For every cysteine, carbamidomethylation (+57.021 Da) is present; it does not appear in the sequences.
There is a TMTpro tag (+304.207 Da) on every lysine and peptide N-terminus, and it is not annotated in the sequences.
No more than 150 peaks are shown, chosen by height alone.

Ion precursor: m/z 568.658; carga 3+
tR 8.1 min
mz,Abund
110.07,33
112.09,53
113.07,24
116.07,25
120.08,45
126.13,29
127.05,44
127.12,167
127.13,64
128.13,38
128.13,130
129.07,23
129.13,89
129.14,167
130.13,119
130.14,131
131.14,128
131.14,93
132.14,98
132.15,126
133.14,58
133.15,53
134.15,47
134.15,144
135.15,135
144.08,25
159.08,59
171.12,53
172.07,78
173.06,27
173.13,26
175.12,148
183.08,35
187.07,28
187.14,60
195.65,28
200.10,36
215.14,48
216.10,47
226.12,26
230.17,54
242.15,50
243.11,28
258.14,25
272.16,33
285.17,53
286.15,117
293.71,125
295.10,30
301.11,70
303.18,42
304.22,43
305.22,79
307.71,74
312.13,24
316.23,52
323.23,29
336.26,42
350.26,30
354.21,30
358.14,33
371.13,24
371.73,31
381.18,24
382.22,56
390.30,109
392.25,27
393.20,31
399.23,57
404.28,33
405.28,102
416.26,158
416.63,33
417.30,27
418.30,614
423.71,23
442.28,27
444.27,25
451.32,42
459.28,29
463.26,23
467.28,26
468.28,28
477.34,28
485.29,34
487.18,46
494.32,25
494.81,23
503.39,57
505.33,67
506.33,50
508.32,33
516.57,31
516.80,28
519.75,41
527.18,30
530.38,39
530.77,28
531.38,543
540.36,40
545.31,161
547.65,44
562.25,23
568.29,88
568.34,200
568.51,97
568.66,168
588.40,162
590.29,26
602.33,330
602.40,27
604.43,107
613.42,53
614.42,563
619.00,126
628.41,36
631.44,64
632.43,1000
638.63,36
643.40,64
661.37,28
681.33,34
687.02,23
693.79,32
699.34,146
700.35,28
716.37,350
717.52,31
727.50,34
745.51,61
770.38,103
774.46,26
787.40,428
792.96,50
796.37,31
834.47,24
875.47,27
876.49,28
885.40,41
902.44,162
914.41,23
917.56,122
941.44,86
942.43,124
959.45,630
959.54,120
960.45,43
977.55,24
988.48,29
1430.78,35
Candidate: LLTIGDANGEIQR, 99%
Mods: only the fixed ones
Elemental formula: C67[13C]7H127N19[15N]2O24
Theoretical neutral mass: 1702.9538 Da
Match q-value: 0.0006
Source protein: Histone-arginine methyltransferase CARM1 (CARM1, Q86X55)
Protein's organism: Homo sapiens
Neutral mass: 1702.952 Da
Ions assigned:
  632.43 b3
  959.45 y9
  418.30 b1
  614.42 b3-18
  531.38 b2
  787.40 y7
  716.37 y6
  602.33 y5
  568.66 precursor^3+
  129.14 reporter
  127.12 reporter
  902.44 y8
  545.31 y4
  416.26 y3
  175.12 y1
  699.34 y6-17
  134.15 reporter
  135.15 reporter
  130.14 reporter
  128.13 reporter
  131.14 reporter
  132.15 reporter
  942.43 y9-17
  917.56 b6
  130.13 reporter
  286.15 y2-17
  390.30 a1
  604.43 a3
  770.38 y7-17
  132.14 reporter
  131.14 reporter
  129.13 reporter
  941.44 y9-18
  172.07 internal NG
  301.11 internal DAN
  127.13 reporter
  745.51 b4
  187.14 internal LT-28
  159.08 internal DA-28
  133.14 reporter
  503.39 a2
  399.23 y3-17
  133.15 reporter
  285.17 y2-18
  112.09 imm(R-17)
  215.14 internal LT
  134.15 reporter
  960.45 y9 isotope
  303.18 y2
  885.40 y8-17
  128.13 reporter
  727.50 b4-18
  358.14 internal GDAN
  272.16 internal TIG
  717.52 a4
  126.13 reporter
  187.07 internal DA
  700.35 y6-17 isotope
  144.08 internal NG-28

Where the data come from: The origin of the sample is Homo sapiens. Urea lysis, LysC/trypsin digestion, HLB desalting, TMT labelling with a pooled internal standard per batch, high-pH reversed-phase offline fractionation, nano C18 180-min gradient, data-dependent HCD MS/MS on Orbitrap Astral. Experimental condition: run type: fraction series; material: spinal cord tissue; extract: high-pH reversed-phase peptide fraction; fraction: 87. Protease used: trypsin. Acquisition: HCD on Orbitrap Astral.